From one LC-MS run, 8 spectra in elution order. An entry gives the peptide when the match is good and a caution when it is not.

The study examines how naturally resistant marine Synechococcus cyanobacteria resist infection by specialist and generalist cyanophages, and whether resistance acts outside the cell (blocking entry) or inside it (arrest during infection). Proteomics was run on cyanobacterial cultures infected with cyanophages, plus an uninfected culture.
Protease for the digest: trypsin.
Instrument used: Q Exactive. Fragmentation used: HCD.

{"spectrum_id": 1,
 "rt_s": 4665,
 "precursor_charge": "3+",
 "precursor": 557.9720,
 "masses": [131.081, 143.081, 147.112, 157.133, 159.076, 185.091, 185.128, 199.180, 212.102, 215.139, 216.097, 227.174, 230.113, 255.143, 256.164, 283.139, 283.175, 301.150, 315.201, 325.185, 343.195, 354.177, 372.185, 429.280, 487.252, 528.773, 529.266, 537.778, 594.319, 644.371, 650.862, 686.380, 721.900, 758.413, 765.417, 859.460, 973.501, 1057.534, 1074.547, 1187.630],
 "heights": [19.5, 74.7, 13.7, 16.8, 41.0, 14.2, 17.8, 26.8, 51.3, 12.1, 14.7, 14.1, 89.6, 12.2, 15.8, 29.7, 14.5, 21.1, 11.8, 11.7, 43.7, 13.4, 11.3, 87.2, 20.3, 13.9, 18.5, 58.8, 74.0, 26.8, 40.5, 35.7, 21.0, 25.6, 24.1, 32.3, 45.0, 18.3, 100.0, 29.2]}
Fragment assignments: [(147.112, "y1 +K"), (429.280, "y3 +PK(+57.02)"), (644.371, "y5 +SQ"), (758.413, "y6 +N"), (859.460, "y7 +T"), (973.501, "y8 +N"), (487.252, "y8^2+"), (1074.547, "y9 +T"), (537.778, "y9^2+"), (1187.630, "y10 +I"), (594.319, "y10^2+"), (650.862, "y11^2+ +L"), (686.380, "y12^2+ +A"), (721.900, "y13^2+ +A"), (765.417, "y14^2+ +S"), (143.081, "b2 +AA"), (230.113, "b3 +S"), (301.150, "b4 +A"), (372.185, "b5 +A"), (315.201, "y2-NH3"), (528.773, "y9-H2O^2+"), (529.266, "y9-NH3^2+"), (212.102, "b3-H2O"), (283.139, "b4-H2O"), (354.177, "b5-H2O"), (131.081, "AS-CO internal"), (157.133, "AL-CO internal"), (159.076, "AS internal"), (185.128, "AL internal"), (199.180, "LI-CO internal"), (215.139, "IT internal"), (216.097, "TN internal"), (227.174, "LI internal"), (256.164, "AAL internal"), (283.175, "PK(+57.02) internal"), (343.195, "SAAL internal")]
Top hit: AASAALITNTNSQPK(+57.02)K
Match probability: 75%
Other possibilities: none of these - 25%
Observed mass: 1670.894 Da

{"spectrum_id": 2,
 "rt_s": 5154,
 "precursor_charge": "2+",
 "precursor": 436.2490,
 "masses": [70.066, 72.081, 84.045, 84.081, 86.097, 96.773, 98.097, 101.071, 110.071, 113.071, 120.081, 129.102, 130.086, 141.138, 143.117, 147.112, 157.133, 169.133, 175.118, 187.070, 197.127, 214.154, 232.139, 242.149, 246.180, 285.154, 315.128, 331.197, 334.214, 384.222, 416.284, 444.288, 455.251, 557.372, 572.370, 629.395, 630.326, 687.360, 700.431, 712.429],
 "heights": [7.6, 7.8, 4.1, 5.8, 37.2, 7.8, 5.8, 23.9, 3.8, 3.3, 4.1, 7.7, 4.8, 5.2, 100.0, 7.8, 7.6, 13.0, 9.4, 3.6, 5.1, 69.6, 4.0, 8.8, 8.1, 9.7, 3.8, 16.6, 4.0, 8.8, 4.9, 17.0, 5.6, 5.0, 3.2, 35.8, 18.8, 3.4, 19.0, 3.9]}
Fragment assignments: [(147.112, "y1 +K"), (331.197, "y3 +PS"), (444.288, "y4 +L"), (242.149, "b2 +(+57.02)-AI"), (129.102, "y1-H2O"), (130.086, "y1-NH3"), (101.071, "a1"), (214.154, "a2"), (70.066, "imm. P"), (84.045, "imm. E-H2O"), (84.081, "imm. K-NH3"), (86.097, "imm. L/I")]
Top hit: (+57.02)-AIGELPSK
Match probability: 55%
Other possibilities: AIGE(+57.02)LPSK - 15%; none of these - 30%
Same sequence; the site is what is uncertain.
Observed mass: 870.483 Da

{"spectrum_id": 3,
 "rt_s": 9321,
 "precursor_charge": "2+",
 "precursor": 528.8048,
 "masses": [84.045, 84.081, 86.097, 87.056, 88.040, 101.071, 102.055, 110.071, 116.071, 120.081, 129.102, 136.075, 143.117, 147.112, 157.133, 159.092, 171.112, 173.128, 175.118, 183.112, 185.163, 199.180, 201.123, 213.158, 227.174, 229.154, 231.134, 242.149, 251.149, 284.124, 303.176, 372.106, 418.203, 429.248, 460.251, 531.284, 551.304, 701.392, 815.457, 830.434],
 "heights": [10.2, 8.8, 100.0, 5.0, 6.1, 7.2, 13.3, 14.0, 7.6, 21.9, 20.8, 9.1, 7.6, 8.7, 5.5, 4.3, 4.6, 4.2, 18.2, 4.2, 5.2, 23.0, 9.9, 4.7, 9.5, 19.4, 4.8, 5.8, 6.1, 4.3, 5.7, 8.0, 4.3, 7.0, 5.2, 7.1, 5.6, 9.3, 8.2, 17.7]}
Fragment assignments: [(175.118, "y1 +R"), (303.176, "y3 +AG"), (418.203, "y4 +D"), (531.284, "y5 +L"), (701.392, "y7 +GI"), (830.434, "y8 +Q(+0.98)"), (227.174, "b2 +LI"), (199.180, "a2"), (143.117, "GI-CO internal"), (171.112, "GI internal"), (86.097, "imm. L/I"), (88.040, "imm. D")]
Top hit: LIQ(+0.98)GILDAGR
Match probability: 99%
Other possibilities: none
PTMs: deamidation on Q3
Observed mass: 1055.595 Da

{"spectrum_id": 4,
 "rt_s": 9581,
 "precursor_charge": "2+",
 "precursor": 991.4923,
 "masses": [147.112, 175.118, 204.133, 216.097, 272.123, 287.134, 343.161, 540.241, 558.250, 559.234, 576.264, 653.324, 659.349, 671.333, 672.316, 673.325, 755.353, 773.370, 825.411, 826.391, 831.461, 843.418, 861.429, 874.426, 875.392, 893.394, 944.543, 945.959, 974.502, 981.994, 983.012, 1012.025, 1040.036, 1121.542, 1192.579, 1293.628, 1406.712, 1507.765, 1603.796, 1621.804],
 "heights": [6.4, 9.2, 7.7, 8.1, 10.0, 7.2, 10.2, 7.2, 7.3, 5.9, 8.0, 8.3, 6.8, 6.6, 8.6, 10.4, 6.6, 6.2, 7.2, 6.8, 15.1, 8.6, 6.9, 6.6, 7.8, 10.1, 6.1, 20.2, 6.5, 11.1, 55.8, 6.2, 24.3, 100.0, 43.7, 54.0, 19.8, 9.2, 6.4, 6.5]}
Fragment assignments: [(147.112, "y1 +K"), (1192.579, "y10"), (1293.628, "y11 +T"), (1406.712, "y12 +L"), (1507.765, "y13 +T"), (1621.804, "y14 +N"), (576.264, "b6"), (861.429, "b9 +LTA"), (1121.542, "b11 +PY"), (1603.796, "y14-H2O"), (272.123, "b3-H2O"), (343.161, "b4-H2O"), (558.250, "b6-H2O"), (559.234, "b6-NH3"), (671.333, "b7-H2O"), (672.316, "b7-NH3"), (773.370, "b8-NH3"), (843.418, "b9-H2O"), (216.097, "NT internal"), (287.134, "TAN internal")]
Top hit: STTANTLTAPYNDLE(+57.02)SVK
Match probability: 15%
Other possibilities: STTANTLTAPYND(+57.02)LESVK - 10%; none of these - 75%
Same sequence; the site is what is uncertain.
Observed mass: 1980.970 Da

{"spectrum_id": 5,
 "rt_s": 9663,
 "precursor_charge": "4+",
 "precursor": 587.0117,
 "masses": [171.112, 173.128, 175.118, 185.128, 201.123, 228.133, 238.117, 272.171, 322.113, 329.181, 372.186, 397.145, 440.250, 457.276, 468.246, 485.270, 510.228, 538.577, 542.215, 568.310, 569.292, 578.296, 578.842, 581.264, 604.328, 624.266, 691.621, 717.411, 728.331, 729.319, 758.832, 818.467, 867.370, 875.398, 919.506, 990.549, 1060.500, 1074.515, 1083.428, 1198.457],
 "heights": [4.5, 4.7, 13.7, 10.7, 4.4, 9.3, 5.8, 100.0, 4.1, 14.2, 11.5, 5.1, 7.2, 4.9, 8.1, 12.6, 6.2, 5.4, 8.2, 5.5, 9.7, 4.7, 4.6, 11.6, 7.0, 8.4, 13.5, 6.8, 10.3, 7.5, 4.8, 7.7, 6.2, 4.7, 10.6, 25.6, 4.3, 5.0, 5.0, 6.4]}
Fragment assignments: [(175.118, "y1 +R"), (272.171, "y2 +P"), (397.145, "b4"), (510.228, "b5 +L"), (581.264, "b6 +A"), (728.331, "b7 +F"), (875.398, "b8 +F"), (729.319, "b13^2+"), (691.621, "b18^3+"), (322.113, "b3-H2O"), (171.112, "GL internal"), (185.128, "LA internal")]
Top hit: DSHGLAFFDGC(+57.02)HLYEHADPR isolated at M+1
Match probability: 90%
Other possibilities: none
PTMs: carbamidomethylation on C11
Observed mass: 2344.018 Da (M+1 peak)

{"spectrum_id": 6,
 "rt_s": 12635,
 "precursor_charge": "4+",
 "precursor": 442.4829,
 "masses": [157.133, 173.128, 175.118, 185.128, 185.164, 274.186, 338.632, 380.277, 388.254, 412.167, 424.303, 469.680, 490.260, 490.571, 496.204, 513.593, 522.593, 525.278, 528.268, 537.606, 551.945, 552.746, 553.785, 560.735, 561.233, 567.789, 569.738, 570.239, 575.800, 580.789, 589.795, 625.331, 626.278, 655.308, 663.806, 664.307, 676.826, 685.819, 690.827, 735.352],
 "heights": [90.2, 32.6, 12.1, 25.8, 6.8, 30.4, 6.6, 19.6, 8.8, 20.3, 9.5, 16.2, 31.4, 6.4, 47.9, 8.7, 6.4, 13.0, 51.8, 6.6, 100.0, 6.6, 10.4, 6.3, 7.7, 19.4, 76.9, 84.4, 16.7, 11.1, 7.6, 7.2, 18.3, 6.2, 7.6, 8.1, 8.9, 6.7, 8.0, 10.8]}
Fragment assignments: [(175.118, "y1 +R"), (274.186, "y2 +V"), (685.819, "y13^2+"), (735.352, "y14^2+ +V"), (185.128, "b2 +IA"), (157.133, "a2")]
Top hit: IALVNAGIVGMTVSEVR with a calcium ion in place of two protons (+37.947 Da) (unlocalised)
Match probability: 40%
Other possibilities: none of these - 60%
Observed mass: 1765.902 Da

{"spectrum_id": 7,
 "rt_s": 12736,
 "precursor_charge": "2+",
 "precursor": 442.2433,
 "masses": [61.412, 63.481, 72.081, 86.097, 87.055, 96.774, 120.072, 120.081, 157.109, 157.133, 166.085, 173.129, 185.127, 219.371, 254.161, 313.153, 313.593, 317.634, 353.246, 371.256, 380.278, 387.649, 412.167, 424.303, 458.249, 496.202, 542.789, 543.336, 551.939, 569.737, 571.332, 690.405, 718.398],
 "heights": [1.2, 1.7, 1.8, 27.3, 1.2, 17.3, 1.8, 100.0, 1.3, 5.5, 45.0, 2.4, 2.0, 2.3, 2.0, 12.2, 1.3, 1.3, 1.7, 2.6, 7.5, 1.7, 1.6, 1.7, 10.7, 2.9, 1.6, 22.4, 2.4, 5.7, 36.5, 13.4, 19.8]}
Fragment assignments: [(166.085, "y1 +F"), (313.153, "y2 +F"), (254.161, "b2 +RP"), (458.249, "b4 +FG"), (571.332, "b5 +I"), (718.398, "b6 +F"), (543.336, "a5"), (690.405, "a6"), (86.097, "imm. L/I"), (120.081, "imm. F")]
Top hit: RPFGIFF
Match probability: 90%
Other possibilities: none
PTMs: none
Observed mass: 882.472 Da
Specificity: one end was not made by the enzyme

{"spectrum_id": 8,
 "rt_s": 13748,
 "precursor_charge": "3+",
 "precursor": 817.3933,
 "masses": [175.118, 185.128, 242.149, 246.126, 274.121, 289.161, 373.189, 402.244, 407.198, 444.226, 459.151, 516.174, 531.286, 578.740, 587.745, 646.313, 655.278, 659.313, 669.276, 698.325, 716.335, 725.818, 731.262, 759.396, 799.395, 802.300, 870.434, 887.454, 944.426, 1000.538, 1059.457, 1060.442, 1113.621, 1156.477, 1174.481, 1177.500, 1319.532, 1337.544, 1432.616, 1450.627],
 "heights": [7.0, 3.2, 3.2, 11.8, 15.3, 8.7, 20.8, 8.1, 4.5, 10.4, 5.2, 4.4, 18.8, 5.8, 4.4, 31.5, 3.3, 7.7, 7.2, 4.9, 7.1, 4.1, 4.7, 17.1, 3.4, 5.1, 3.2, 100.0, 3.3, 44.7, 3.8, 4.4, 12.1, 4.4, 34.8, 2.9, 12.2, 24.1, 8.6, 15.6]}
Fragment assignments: [(175.118, "y1 +R"), (289.161, "y2 +N"), (402.244, "y3 +I"), (531.286, "y4 +E"), (646.313, "y5 +D"), (759.396, "y6 +L"), (887.454, "y8 +AG"), (1000.538, "y9 +I"), (1113.621, "y10 +L"), (274.121, "b2 +C(+57.02)L"), (373.189, "b3 +V"), (444.226, "b4 +A"), (659.313, "b7 +GGT"), (716.335, "b8 +G"), (944.426, "b10 +PM"), (1059.457, "b11 +D"), (1174.481, "b12 +D"), (1337.544, "b13 +Y"), (1450.627, "b14 +L"), (799.395, "y7-NH3"), (870.434, "y8-NH3"), (698.325, "b8-H2O"), (1156.477, "b12-H2O"), (1319.532, "b13-H2O"), (1432.616, "b14-H2O"), (246.126, "a2"), (185.128, "IA internal"), (242.149, "IAG internal"), (459.151, "PMDD internal")]
Top hit: C(+57.02)LVAGGTGPMDDYLIAGLDEINR
Match probability: 99%
Other possibilities: none
PTMs: carbamidomethylation on C1
Observed mass: 2449.158 Da
Specificity: one end was not made by the enzyme